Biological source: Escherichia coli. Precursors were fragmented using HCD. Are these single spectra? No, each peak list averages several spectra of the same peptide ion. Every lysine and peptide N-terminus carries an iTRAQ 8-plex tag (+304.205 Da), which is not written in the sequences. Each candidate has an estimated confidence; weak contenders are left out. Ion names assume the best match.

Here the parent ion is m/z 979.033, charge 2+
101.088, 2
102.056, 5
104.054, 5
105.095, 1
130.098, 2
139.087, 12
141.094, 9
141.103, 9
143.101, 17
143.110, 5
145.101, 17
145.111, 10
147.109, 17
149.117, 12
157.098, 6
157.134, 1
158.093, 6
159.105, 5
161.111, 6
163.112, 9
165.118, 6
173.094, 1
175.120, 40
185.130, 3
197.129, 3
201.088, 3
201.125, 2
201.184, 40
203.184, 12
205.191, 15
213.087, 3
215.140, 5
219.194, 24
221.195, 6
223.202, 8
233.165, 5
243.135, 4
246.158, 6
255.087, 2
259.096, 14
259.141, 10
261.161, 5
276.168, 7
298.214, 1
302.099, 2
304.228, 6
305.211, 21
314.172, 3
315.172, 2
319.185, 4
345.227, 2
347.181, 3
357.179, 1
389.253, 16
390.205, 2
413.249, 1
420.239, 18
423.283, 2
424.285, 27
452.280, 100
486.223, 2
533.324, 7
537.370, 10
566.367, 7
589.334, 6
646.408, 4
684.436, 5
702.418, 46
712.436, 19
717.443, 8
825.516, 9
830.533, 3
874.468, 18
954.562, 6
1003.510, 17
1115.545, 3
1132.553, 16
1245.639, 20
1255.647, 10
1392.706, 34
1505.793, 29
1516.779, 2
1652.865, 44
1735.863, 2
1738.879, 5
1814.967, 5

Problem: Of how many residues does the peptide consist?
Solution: 14 amino acid residues.

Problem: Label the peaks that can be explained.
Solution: b1 at 452.280 | y6 at 702.418 | y1 at 175.120 | y12 at 1392.706 | y13 at 1505.793 | a1 at 424.285 | tag ion at 305.211 | y11 at 1245.639 | b3 at 712.436 | y8 at 874.468 | y9 at 1003.510 | y10 at 1132.553 | y3 at 389.253 | internal EE at 259.096 | a2 at 537.370 | y2-NH3 at 259.141 | b8 at 1255.647 | b4 at 825.516 | y2 at 276.168 | b5 at 954.562 | y5 at 589.334 | y1-NH3 at 158.093 | internal IF-CO at 233.165 | a3 at 684.436 | internal IT at 215.140 | Imm-E at 102.056 | internal IF at 261.161 | internal LE at 243.135 | internal IT-H2O at 197.129 | internal IAE at 314.172 | internal IA at 185.130 | internal AE at 201.088 | internal EGD at 302.099 | internal FLE at 390.205 | internal GDIA at 357.179 | internal IA-CO at 157.134 | internal AE-CO at 173.094

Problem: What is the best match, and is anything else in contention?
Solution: FIFLEEGDIAEITR 0.99

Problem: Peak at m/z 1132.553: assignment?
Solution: That's y10 at m/z 1132.553, in other words the last 10 residues (EEGDIAEITR), charge 1+.